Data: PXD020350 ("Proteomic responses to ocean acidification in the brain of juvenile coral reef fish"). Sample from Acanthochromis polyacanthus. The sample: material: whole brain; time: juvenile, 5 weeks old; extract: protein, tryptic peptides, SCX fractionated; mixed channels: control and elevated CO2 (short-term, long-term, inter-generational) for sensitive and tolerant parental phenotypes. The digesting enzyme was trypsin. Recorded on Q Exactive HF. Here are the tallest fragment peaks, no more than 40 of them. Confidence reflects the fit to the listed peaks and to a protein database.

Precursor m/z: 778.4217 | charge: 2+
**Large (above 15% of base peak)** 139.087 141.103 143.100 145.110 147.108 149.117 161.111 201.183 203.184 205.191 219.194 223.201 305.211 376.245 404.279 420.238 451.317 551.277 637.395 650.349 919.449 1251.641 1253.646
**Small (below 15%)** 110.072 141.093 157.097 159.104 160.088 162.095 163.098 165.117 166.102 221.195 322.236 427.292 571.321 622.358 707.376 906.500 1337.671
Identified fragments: 451.317: y1 +K[iTRAQ8plex], 637.395: y2 +W, 906.500: y5 +GPD, 420.238: b1 +[iTRAQ8plex]-D, 551.277: b2 +M, 650.349: b3 +V, 707.376: b4 +G, 919.449: b6 +PD, 622.358: a3, 305.211: whole tag
Best candidate: [iTRAQ8plex]-DMVGPDWK[iTRAQ8plex] (99%)
Mods: an iTRAQ 8-plex tag on the N-terminus and an iTRAQ 8-plex tag on K8
Formula: C56[13C]14H110N16[15N]2O19S
Monoisotopic mass: 1554.8326 Da
Mass error: -2.4 ppm
Intensity explained: 26%
Backbone bonds with an ion: 6 of 7
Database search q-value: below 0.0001
Order not shown by the fragments: P5-D6